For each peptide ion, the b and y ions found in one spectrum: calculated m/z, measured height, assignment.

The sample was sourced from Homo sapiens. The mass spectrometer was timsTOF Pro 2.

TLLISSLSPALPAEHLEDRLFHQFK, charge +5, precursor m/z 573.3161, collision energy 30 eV
1024.539	66 = y17^2
1022.557	41 = b19^2
975.552	45 = y7
940.494	88 = y15^2
883.952	100 = y14^2
815.487	73 = b8
799.907	47 = y12^2
735.386	56 = y11^2
706.367	38 = y5
615.371	62 = b6
610.315	58 = y9^2
488.280	86 = y7^2
328.223	100 = b3
294.181	45 = y2

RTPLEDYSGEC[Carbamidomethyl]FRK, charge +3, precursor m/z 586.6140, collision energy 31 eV
1290.542	21 = y10
1161.499	40 = y9
1148.522	24 = b10
1046.472	35 = y8
1019.479	33 = b9
962.458	18 = b8
883.409	33 = y7
875.426	45 = b7
796.377	34 = y6
750.843	22 = y12^2
739.356	29 = y5
712.362	82 = b6
610.313	47 = y4
597.336	65 = b5
581.253	41 = y9^2
523.740	72 = y8^2
468.293	100 = b4
450.282	27 = y3
442.208	47 = y7^2
398.692	40 = y6^2
370.181	55 = y5^2
356.685	49 = b6^2
258.156	32 = b2

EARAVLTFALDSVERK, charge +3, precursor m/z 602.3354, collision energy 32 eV
1274.674	27 = b12
1187.642	26 = b11
1072.615	18 = b10
1064.573	37 = y9
959.531	71 = b9
917.505	80 = y8
888.494	60 = b8
846.468	67 = y7
829.947	48 = b15^2
741.425	100 = b7
733.384	81 = y6
724.909	33 = y13^2
689.390	4 = y12^2
640.378	57 = b6
637.841	34 = b12^2
618.357	43 = y5
594.325	23 = b11^2
583.314	63 = y10^2
532.790	21 = y9^2
531.325	29 = y4
527.294	32 = b5
480.269	88 = b9^2
459.256	49 = y8^2
444.751	8 = b8^2
432.257	42 = y3
428.225	47 = b4
423.738	53 = y7^2
371.216	43 = b7^2
367.196	47 = y6^2
309.682	44 = y5^2
303.214	18 = y2

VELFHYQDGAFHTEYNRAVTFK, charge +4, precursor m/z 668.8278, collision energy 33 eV
1512.759	20 = y12
1365.691	23 = y11
1307.605	20 = b11
1228.632	70 = y10
1190.061	43 = b20^2
1127.584	32 = y9
1090.003	15 = b18^2
1089.500	21 = b9
1054.485	55 = b17^2
1032.479	60 = b8
1023.987	58 = y17^2
942.455	47 = y16^2
878.426	51 = y15^2
837.881	43 = b14^2
835.478	50 = y7
820.913	69 = y14^2
792.402	24 = y13^2
789.393	44 = b6
722.836	38 = b12^2
683.349	100 = y11^2
626.330	49 = b5
614.820	38 = y10^2
564.296	47 = y9^2
545.254	61 = b9^2
494.297	22 = y4
395.229	55 = y3
229.118	69 = b2

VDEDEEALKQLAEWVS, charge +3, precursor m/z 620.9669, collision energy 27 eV
1470.696	5 = b13
1341.653	18 = b12
901.379	39 = b8
828.891	55 = b14^2
788.294	45 = b7
735.852	100 = b13^2
717.257	43 = b6
671.330	60 = b12^2
635.812	71 = b11^2
588.215	33 = b5
391.198	33 = y3
344.145	54 = b3

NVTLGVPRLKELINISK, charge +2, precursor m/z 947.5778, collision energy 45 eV
1661.011	38 = b15
1207.716	33 = b11
950.578	100 = b9
584.340	59 = b6
574.356	50 = y5
485.272	63 = b5
461.272	74 = y4

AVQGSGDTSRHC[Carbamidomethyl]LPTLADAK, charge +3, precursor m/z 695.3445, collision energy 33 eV
1256.544	13 = b12
969.460	49 = b19^2
959.454	6 = b10
957.460	80 = y18^2
893.431	47 = y17^2
864.920	78 = y16^2
821.404	100 = y15^2
735.380	65 = y13^2
715.398	29 = y7
685.318	82 = b13^2
618.346	46 = y6
333.177	66 = y3
299.171	69 = b3

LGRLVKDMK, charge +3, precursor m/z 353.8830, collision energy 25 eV
782.488	58 = b7
667.461	44 = b6
539.366	51 = b5
521.275	62 = y4
473.779	47 = y8^2
393.180	90 = y3
391.748	100 = b7^2
327.214	8 = b3
278.153	73 = y2

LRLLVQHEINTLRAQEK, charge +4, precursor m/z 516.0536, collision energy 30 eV
1201.654	41 = y10
1072.611	18 = y9
989.589	33 = b8
959.527	48 = y8
893.526	26 = b15^2
860.547	50 = b7
845.484	8 = y7
839.965	42 = y14^2
744.436	7 = y6
733.889	38 = y12^2
723.488	100 = b6
669.860	30 = y11^2
659.385	39 = b11^2
631.352	24 = y5
608.862	47 = b10^2
601.330	63 = y10^2
595.429	82 = b5
536.809	31 = y9^2
496.361	40 = b4
495.298	55 = b8^2
480.267	57 = y8^2
475.251	34 = y4
430.777	70 = b7^2
383.277	21 = b3
298.218	30 = b5^2
270.192	34 = b2

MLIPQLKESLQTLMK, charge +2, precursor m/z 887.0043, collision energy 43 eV
1528.877	38 = y13
1415.793	28 = y12
1190.681	6 = y10
1077.597	57 = y9
1040.581	78 = b9
696.411	38 = b6
583.327	82 = b5
492.285	54 = y4
358.216	53 = b3
245.132	100 = b2